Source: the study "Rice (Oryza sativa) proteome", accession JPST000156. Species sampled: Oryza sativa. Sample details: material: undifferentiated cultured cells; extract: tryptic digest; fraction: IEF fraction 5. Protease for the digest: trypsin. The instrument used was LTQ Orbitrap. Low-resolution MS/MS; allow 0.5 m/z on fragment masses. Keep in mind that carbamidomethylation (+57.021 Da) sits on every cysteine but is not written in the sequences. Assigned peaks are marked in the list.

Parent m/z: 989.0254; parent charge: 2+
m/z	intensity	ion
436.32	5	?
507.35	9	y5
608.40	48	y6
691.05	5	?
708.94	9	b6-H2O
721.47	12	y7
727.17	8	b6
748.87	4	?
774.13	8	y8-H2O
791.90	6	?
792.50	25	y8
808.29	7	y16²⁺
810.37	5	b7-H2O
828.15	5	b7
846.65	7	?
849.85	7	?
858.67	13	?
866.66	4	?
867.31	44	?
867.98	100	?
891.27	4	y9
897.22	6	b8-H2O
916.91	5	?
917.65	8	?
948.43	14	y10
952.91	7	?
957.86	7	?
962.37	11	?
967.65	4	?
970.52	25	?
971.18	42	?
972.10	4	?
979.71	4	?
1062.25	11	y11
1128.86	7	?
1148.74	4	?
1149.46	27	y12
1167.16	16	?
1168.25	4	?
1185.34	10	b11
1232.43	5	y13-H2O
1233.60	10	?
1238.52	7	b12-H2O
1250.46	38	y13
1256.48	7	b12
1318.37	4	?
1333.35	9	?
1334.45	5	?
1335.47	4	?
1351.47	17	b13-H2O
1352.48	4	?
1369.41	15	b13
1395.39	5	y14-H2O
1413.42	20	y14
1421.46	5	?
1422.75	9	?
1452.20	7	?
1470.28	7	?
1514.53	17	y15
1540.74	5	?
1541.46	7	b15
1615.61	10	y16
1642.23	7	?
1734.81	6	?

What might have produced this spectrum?
FTLTTYTSNGVAITATSTK (confidence 99%)